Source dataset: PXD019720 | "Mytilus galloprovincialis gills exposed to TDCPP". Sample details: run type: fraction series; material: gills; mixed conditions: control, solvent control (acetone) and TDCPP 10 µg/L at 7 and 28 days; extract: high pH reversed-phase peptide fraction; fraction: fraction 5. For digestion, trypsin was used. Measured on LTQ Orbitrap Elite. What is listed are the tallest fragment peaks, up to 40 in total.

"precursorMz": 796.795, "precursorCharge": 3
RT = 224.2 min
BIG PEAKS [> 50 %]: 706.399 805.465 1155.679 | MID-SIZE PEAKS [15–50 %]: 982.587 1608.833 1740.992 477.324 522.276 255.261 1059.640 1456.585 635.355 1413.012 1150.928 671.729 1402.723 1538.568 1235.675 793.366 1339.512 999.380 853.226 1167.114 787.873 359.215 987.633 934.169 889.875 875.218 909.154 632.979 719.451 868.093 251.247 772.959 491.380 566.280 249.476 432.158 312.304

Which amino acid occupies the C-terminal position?
That is lysine (K).

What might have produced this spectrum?
- (+229.16)-EYIAVLDSLPPLEEITK(+229.16), very high, 99%

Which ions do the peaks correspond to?
706.399 b4, 805.465 b5, 1155.679 y8, 477.324 y2, 522.276 b2, 635.355 b3, 359.215 b1, 719.451 y4, 566.280 int. PPLEE

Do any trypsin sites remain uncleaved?
No, none.

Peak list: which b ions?
b1, b2, b3, b4 and b5.

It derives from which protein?
Tyr recombinase domain-containing protein (MGAL_10B093251, A0A8B6HSQ9), residues 174 to 190.